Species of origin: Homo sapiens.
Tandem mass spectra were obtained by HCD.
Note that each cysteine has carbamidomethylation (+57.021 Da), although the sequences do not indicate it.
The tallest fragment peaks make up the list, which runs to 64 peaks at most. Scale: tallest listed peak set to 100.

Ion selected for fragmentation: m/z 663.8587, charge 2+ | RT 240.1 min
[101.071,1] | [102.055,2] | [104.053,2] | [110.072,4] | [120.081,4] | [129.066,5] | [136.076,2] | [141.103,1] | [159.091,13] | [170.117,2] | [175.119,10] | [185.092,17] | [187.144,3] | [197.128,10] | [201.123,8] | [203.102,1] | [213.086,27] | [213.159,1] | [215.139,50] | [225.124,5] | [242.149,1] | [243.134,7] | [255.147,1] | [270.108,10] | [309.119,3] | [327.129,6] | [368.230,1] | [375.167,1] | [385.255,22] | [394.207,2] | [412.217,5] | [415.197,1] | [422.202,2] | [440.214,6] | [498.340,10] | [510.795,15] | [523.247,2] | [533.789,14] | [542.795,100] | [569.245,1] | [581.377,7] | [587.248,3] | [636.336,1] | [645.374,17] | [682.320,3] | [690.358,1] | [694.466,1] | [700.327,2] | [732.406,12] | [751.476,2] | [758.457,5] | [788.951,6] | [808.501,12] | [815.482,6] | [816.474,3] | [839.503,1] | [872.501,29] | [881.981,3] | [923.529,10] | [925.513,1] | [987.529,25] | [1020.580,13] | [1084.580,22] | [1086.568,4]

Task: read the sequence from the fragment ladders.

The precursor, m/z 663.8587 with charge state 2+, has neutral mass 1325.703 Da.

From the C-terminus, the y series, with water plus one proton (19.018) as its origin:
y1 175.119: +156.101 = R
y3 385.255: +210.136 = a gap consistent with L/I + P
y4 498.340: +113.085 = L/I
y5 645.374: +147.034 = M(+15.99)
y6 758.457: +113.083 = L/I
y7 815.482: +57.025 = G
y8 872.501: +57.019 = G
y9 987.529: +115.028 = D
y10 1084.580: +97.051 = P
Beyond the last y ion, up to the whole peptide (MH+): 242.13 = a gap consistent with E + L/I, or K + N

So far the sequence reads [242.13 Da]PDGGLM[Oxidation]L[210.136 Da]R, with masses in place of the unread parts. L is written for L/I.

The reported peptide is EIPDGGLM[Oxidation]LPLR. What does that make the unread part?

The gap of 242.13 is EI, calculated 242.127.
The gap of 210.136 is PL, calculated 210.137.
The peptide's calculated mass is 1325.701 Da.

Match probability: 99%
Peak assignments:
y1 175.119
y3 385.255
y4 498.340
y5 645.374
y6 758.457
y7 815.482
y8 872.501
y9 987.529
y10 1084.580
y10(2+) 542.795
b2 243.134
y3-NH3 368.230
y5-CH4SO 581.377
y7-CH4SO 751.476
y8-CH4SO 808.501
y9-CH4SO 923.529
y10-CH4SO 1020.580
y10-CH4SO(2+) 510.795
y10-H2O(2+) 533.789
b2-H2O 225.124
a1 102.055
a2 215.139
internal-PD-CO 185.092
internal-PD 213.086
internal-PDG 270.108
internal-PDGG 327.129
internal-GGLM[Oxidation] 375.167
internal-PDGGL 440.214
internal-PDGGLM[Oxidation] 587.248
imm. M 104.053